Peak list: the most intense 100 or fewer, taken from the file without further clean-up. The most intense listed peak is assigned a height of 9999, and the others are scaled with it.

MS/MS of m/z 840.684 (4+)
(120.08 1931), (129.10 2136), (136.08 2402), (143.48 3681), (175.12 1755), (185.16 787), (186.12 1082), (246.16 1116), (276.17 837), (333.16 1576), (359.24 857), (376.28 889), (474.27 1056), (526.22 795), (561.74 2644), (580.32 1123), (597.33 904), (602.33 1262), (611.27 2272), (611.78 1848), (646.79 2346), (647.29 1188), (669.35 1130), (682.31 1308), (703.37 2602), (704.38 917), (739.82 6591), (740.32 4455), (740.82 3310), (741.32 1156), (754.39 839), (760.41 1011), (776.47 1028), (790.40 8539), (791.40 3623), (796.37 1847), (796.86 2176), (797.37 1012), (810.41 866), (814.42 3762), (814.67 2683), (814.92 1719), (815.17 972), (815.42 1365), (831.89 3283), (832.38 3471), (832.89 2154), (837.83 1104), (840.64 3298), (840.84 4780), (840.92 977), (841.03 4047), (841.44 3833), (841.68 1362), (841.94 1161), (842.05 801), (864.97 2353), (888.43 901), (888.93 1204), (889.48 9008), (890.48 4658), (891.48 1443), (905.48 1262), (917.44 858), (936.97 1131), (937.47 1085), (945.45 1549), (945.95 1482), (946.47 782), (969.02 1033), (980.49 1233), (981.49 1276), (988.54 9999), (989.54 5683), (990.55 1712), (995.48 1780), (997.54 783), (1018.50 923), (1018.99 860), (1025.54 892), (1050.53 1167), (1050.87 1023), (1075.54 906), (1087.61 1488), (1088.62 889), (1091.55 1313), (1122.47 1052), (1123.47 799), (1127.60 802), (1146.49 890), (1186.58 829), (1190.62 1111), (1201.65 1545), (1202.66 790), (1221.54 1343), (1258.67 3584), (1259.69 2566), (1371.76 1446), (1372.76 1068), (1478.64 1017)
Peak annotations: 175.12 [y1]; 246.16 [y2]; 359.24 [y3]; 474.27 [y4]; 602.33 [y5]; 703.37 [y6]; 790.40 [y7]; 889.48 [y8]; 988.54 [y9]; 1087.61 [y10]; 1201.65 [y11]; 1258.67 [y12]; 1371.76 [y13]; 333.16 [b2]; 526.22 [b8^2+]; 1122.47 [b9]; 561.74 [b9^2+]; 1221.54 [b10]; 611.27 [b10^2+]; 646.79 [b11^2+]; 682.31 [b12^2+]; 1478.64 [b13]; 739.82 [b13^2+]; 796.37 [b14^2+]; 831.89 [b15^2+]; 888.43 [b16^2+]; 945.45 [b18^2+]; 1186.58 [b23^2+]; 120.08 [imm. F]; 611.78 [b10^2+ M+1]; 647.29 [b11^2+ M+1]; 704.38 [y6 M+1]; 740.32 [b13^2+ M+1]; 740.82 [b13^2+ M+2]; 741.32 [b13^2+ M+3]; 791.40 [y7 M+1]; 832.38 [b15^2+ M+1]; 832.89 [b15^2+ M+2]; 888.93 [b16^2+ M+1]; 890.48 [y8 M+1]; 891.48 [y8 M+2]; 945.95 [b18^2+ M+1]; 989.54 [y9 M+1]; 990.55 [y9 M+2]; 1088.62 [y10 M+1]; 1123.47 [b9 M+1]; 1202.66 [y11 M+1]; 1259.69 [y12 M+1]; 1372.76 [y13 M+1]
ID: M[+15.9949]K[+57.0215]PGC[+57.0215]EQFAVAADIALGGVLGNVVVSTQDIAR [70%]; else anything else [30%]
Neutral mass: 3358.707 Da

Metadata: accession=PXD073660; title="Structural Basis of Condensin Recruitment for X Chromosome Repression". Taxon: Caenorhabditis elegans. Sample conditions: treatment: BS3 cross-linking; dose: 0.5 mM BS3; extract: in-gel trypsin digest of cross-linked bands. Digestion was done with trypsin. Instrument for these spectra: Orbitrap Ascend.